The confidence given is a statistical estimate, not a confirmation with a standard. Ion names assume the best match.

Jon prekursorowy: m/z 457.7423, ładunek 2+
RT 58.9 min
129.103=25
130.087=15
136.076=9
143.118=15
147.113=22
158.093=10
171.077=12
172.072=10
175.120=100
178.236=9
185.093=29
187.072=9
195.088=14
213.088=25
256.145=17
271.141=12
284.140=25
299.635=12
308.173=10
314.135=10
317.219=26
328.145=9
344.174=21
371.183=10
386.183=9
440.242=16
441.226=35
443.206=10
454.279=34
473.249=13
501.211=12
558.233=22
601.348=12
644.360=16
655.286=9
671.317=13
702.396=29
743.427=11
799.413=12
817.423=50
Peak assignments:
  129.103 y1-H2O
  130.087 y1-NH3
  147.113 y1
  185.093 a2
  213.088 b2
  299.635 b5++
  308.173 internal-HGL
  314.135 b3
  317.219 y3
  328.145 b6++
  386.183 internal-TFH
  443.206 internal-TFHG
  454.279 y4
  501.211 internal-DTFH
  601.348 y5
  655.286 b6
  702.396 y6
  799.413 y7-H2O
  817.423 y7
Assignment: PDTFHGLK [0.99]
Modified residues: none; Error: +4.7 ppm; Intensity explained: 48%; Protein match: Prolargin (PRELP, P51888); Organism: Homo sapiens; Order taken from the database: none

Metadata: Species sampled: Homo sapiens. Conditions of this sample: material: annulus fibrosus; clinical group: adolescent idiopathic scoliosis (young, non-degenerated); treatment: ex vivo explant culture with heavy arginine and lysine in hypoxia (1% oxygen); time: 7 days; medium: arginine- and lysine-free alpha-MEM with 10% dialysed FBS, Arg6 and Lys4. Protease: trypsin. Measured on Orbitrap Fusion Lumos (HCD).